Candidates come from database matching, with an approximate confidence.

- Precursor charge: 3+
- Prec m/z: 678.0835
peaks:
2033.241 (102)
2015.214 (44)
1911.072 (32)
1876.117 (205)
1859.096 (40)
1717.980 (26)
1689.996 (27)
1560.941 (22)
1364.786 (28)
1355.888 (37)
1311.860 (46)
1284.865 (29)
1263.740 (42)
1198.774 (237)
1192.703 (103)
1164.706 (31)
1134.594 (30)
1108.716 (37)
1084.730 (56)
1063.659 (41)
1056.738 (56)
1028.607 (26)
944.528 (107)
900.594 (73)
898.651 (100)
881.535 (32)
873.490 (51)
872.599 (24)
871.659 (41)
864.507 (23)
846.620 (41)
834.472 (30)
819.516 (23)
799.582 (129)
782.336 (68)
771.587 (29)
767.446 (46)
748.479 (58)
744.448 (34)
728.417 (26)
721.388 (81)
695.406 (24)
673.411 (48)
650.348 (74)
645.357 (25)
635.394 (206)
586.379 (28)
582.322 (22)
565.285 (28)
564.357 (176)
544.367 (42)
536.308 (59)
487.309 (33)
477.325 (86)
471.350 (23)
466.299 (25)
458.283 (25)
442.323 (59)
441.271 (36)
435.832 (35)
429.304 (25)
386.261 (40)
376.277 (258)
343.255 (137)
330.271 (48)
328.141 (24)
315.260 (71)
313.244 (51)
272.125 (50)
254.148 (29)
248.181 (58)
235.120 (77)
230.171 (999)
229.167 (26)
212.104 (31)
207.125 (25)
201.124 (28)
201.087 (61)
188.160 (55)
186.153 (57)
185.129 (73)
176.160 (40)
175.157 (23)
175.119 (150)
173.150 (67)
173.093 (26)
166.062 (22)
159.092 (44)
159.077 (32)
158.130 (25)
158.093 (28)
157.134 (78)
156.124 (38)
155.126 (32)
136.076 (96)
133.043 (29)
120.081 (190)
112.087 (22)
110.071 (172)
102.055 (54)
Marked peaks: 133.04 = imm(C(cam)), 159.09 = imm(W), 230.17 = tag ion, 315.26 = a1, 343.26 = b1, 376.28 = y1, 442.32 = b2, 536.31 = y2, 650.35 = y3, 721.39 = y4, 771.59 = a3, 799.58 = b3, 834.47 = y5, 898.65 = b4, 1056.74 = a5, 1084.73 = b5, 1134.59 = y7, 1198.77 = b6, 1311.86 = b7, 1690.00 = y10
Potential peptides:
1. [+229.1629]-LVK[+229.1629]VWNLANC[+57.0215]K[+229.1629] [99%]
Modifications: a TMT 6/10/11-plex tag on the N-terminus, a TMT 6/10/11-plex tag on K3, carbamidomethylation on C10 and a TMT 6/10/11-plex tag on K11
Explained intensity: 38%
Cleavages seen: 10 of 10
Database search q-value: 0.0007
Species: Homo sapiens
Precursor neutral mass: 2031.229 Da
Residues the ladder does not order: none

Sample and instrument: Sample source (organism): Homo sapiens. Conditions of this sample: strain: iPSC line with NKX2-1 GFP and SFTPC tdTomato reporters; material: iPSC-derived alveolar epithelial type 2 cells; genotype: doxycycline-inducible KRAS G12D in AAVS1; extract: whole proteome; tmt mix: doxycycline vs vehicle. Proteins were digested with trypsin. Instrument for these spectra: Q Exactive HF-X. Where isotope peaks gave a fragment's charge, it was converted to its singly charged m/z.